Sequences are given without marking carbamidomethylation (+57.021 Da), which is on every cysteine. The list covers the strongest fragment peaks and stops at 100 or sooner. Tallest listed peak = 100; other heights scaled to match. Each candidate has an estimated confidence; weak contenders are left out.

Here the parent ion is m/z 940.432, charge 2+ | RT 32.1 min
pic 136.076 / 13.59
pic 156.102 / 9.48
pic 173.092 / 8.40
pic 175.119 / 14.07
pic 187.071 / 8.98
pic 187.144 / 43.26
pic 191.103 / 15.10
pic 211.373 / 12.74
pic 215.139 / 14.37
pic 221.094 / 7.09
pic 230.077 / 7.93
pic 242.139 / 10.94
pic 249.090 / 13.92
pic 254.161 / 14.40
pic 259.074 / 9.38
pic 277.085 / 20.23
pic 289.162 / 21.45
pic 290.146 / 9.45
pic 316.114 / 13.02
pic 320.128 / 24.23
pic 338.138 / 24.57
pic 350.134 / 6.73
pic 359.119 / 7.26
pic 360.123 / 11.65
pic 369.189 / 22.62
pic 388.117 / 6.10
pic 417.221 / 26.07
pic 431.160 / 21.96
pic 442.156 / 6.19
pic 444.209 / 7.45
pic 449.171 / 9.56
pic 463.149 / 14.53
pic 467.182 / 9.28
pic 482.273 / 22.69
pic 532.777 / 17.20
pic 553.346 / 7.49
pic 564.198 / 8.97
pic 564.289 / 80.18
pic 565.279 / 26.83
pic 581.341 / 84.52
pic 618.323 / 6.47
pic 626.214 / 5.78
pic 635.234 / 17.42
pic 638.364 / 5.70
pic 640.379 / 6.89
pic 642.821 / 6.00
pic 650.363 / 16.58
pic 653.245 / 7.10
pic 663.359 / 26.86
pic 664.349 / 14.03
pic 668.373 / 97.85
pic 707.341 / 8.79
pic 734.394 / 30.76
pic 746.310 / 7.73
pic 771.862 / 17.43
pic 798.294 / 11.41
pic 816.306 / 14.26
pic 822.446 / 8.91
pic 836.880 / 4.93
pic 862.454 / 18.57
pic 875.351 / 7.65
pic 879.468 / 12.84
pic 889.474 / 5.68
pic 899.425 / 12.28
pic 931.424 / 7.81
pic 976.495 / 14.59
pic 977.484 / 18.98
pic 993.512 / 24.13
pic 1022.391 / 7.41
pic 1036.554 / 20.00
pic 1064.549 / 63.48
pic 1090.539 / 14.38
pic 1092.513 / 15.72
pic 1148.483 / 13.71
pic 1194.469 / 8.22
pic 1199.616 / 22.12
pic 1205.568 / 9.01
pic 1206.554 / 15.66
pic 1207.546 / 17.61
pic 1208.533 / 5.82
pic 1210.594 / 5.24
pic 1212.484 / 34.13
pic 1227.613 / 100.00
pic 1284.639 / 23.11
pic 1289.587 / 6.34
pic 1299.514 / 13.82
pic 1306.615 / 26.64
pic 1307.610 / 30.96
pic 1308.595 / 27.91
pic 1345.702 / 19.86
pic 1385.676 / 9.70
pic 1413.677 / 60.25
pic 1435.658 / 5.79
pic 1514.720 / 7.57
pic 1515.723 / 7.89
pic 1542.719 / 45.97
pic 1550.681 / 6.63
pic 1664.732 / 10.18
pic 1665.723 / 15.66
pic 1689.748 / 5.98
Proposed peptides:
- RPDIVSPGGNAYGEEM[+15.9949]TA, 99%
Intensity explained: 58%; Bonds covered: 14 of 17; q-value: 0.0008; From protein: Allophycocyanin alpha chain (apcA, Q01951); Location: 62-79; Organism: Synechocystis sp.; Residues the ladder does not order: R1-P2, P7-G8, T17-A18
Peak labels: y2 +TA (191.103), y3 +M[+15.9949] (338.138), y4 +E (467.182), y6 +GE (653.245), y7 +Y (816.306), y12 (1212.484), y13 +S (1299.514), b2 +RP (254.161), b3 +D (369.189), b4 +I (482.273), b5 +V (581.341), b6 +S (668.373), b8 +PG (822.446), b9 +G (879.468), b10 +N (993.512), b11 +A (1064.549), b11²⁺ (532.777), b12 +Y (1227.613), b13 +G (1284.639), b13²⁺ (642.821), b14 +E (1413.677), b14²⁺ (707.341), b15 +E (1542.719), b15²⁺ (771.862), b16 +M[+15.9949] (1689.748), y2-H2O (173.092), y3-H2O (320.128), y4-H2O (449.171), y6-H2O (635.234), y7-H2O (798.294), y12-CH4SO (1148.483), y12-H2O (1194.469), b6-H2O (650.363), b12-NH3 (1210.594), a5 (553.346), a6 (640.379), a11 (1036.554), a12 (1199.616), a14 (1385.676), a15 (1514.720), p-H2O²⁺ (931.424), int. GE (187.071), int. YG (221.094), int. M[+15.9949]T (249.090), int. EM[+15.9949]-H2O (259.074), int. EM[+15.9949] (277.085), int. GEE (316.114), int. YGE (350.134), int. GEEM[+15.9949] (463.149), Imm-Y (136.076), a15 isotope (1515.723)

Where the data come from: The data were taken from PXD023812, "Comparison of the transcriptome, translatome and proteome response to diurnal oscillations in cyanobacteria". Taxonomy: Synechocystis sp. PCC 6803 substr. GT-I. Recorded for this sample: strain: PCC 6803 substrain GT-I; material: cells; medium: BG-11; setting: turbidostat photobioreactor, artificial day-night light regime, 7% CO2. The proteins had been digested by trypsin. Instrument: Q Exactive HF; fragmentation: HCD.